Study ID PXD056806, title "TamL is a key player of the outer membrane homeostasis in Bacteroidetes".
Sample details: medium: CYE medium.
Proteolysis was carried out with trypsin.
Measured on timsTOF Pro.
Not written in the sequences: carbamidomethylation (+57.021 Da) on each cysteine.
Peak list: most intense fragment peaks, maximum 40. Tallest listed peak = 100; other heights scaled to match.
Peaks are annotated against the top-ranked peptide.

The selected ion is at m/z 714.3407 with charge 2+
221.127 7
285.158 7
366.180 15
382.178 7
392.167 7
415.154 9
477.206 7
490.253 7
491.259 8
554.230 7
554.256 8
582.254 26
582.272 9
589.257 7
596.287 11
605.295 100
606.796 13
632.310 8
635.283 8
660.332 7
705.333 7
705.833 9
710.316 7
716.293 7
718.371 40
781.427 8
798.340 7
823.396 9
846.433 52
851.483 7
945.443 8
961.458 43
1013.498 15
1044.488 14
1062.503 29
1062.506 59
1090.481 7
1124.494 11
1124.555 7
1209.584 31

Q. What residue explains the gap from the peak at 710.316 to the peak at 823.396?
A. Gap 113.080: leucine or isoleucine (L/I), residue mass 113.084.

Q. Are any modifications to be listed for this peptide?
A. No reportable modification.

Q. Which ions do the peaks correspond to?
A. {"y4": 490.253, "y5 +D": 605.295, "y6 +I": 718.371, "y7 +Q": 846.433, "y8 +D": 961.458, "y9 +T": 1062.506, "y10 +F": 1209.584, "b3 +FAF": 366.180, "b5 +TD": 582.254, "b6 +Q": 710.316, "b7 +I": 823.396, "y9-H2O": 1044.488, "y10-H2O++": 596.287, "precursor-H2O++": 705.333, "precursor-NH3++": 705.833}

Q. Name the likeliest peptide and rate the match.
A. FAFTDQIDTNQK (confidence 0.99)

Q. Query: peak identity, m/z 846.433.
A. mz=846.433; ion=y7; description=the last 7 residues (QIDTNQK), charge 1+

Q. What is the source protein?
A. Outer membrane receptor proteins, mostly Fe transport (SAMN05444388_103133, A0A1M5KNR4), residues 46 to 57.

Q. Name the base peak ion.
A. Peak at m/z 605.295, assigned y5: the last 5 residues (DTNQK), charge 1+.

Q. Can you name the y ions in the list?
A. y4, y5, y6, y7, y8, y9 and y10.